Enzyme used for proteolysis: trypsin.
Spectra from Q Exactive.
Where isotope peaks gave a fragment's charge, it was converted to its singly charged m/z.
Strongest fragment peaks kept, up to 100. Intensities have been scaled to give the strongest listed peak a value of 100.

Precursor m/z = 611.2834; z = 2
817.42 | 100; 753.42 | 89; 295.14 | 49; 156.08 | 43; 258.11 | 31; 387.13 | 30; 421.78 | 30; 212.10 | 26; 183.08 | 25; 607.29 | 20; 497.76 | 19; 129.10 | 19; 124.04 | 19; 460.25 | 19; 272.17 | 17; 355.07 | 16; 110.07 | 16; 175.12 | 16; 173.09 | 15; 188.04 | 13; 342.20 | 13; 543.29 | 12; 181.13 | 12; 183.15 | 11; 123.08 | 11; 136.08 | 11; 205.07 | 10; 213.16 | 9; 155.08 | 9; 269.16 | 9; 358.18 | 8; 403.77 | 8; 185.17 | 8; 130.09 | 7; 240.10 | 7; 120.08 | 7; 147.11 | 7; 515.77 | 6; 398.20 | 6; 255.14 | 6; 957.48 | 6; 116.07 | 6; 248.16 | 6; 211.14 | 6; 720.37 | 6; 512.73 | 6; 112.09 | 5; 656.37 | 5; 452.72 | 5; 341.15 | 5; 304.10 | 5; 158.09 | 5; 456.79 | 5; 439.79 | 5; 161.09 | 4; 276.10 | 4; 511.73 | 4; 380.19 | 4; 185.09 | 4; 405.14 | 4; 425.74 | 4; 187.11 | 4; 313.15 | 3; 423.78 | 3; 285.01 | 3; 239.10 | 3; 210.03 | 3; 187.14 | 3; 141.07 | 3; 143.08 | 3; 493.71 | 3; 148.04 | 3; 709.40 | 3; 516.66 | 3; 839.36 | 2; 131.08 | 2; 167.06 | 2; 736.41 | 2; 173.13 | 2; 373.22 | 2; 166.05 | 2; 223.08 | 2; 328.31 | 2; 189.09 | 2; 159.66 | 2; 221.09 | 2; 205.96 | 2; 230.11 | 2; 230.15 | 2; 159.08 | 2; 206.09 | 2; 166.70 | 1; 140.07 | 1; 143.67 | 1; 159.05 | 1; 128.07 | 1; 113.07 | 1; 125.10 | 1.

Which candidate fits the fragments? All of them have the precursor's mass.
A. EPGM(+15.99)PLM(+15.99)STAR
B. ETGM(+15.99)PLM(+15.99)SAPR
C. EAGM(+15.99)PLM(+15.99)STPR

EAGM(+15.99)PLM(+15.99)STPR, labeled C.

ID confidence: 99%
Explained peaks:
ion	m/z
imm R-NH3	112.09
y1-NH3	158.09
a2	173.09
y1	175.12
b2-H2O	183.08
a3	230.11
b3-H2O	240.10
y2-NH3	255.14
b3	258.11
y2	272.17
internal-AGM(+15.99)	276.10
y5-H2O 2+	295.14
b4-CH4SO	341.15
internal-M(+15.99)PL	358.18
y3	373.22
b4-H2O	387.13
b4	405.14
y4	460.25
y5-CH4SO	543.29
y5	607.29
y6-CH4SO	656.37
y6	720.37
y7-CH4SO	753.42
y7	817.42
y9-CH4SO	957.48